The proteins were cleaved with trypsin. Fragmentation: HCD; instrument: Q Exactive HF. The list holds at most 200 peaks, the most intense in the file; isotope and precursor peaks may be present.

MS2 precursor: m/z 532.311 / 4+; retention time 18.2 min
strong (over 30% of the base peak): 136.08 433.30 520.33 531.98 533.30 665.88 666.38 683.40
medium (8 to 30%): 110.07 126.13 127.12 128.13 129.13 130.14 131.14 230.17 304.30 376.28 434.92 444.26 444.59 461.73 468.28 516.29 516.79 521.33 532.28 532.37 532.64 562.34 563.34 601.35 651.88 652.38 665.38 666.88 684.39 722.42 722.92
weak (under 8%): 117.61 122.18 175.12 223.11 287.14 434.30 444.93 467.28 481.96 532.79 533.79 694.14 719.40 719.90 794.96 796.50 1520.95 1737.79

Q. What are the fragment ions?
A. 376.28 (y1), 433.30 (y2), 520.33 (y3), 683.40 (y4), 601.35 (b6^2+), 665.88 (b7^2+), 444.26 (b7^3+), 722.42 (b8^2+), 665.38 (y4-H2O), 794.96 (b9-H2O^2+), 136.08 (imm. Y), 230.17 (cleaved tag), 126.13 (tag reporter), 127.12 (tag reporter), 128.13 (tag reporter), 129.13 (tag reporter), 130.14 (tag reporter), 131.14 (tag reporter), 434.30 (y2 iso1), 444.59 (b7^3+ iso1), 444.93 (b7^3+ iso2), 521.33 (y3 iso1), 666.38 (b7^2+ iso1), 666.88 (b7^2+ iso2), 684.39 (y4 iso1), 722.92 (b8^2+ iso1)

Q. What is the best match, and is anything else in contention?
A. (tmt)-K(tmt)RENTNEIYSGK(tmt) [0.99]

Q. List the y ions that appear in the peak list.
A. y1, y2, y3 and y4.